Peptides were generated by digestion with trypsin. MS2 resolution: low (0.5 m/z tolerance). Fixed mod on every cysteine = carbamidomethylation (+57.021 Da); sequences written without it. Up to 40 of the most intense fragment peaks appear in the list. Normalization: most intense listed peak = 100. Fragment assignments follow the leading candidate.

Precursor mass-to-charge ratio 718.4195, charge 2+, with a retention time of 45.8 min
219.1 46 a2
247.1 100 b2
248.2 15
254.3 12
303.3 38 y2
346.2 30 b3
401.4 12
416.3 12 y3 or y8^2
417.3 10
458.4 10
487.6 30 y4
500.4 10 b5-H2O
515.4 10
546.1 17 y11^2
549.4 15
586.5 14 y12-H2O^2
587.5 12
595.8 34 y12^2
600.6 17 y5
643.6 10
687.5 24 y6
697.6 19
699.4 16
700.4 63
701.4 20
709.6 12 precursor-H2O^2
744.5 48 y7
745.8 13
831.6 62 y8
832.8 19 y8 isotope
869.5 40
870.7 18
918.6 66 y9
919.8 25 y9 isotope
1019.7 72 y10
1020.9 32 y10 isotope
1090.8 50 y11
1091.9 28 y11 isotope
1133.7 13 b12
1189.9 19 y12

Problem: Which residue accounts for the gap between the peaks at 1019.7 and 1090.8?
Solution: Observed 71.1, residue mass 71.0, matched to alanine (A).

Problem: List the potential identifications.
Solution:
1. VFVATSSGSIAIRK (almost certain)

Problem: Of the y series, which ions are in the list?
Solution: y2, y4, y5, y6, y7, y8, y9, y10, y11 and y12.

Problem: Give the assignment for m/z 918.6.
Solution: Assignment for m/z 918.6: y9, i.e. the last 9 residues (SSGSIAIRK), charge 1+.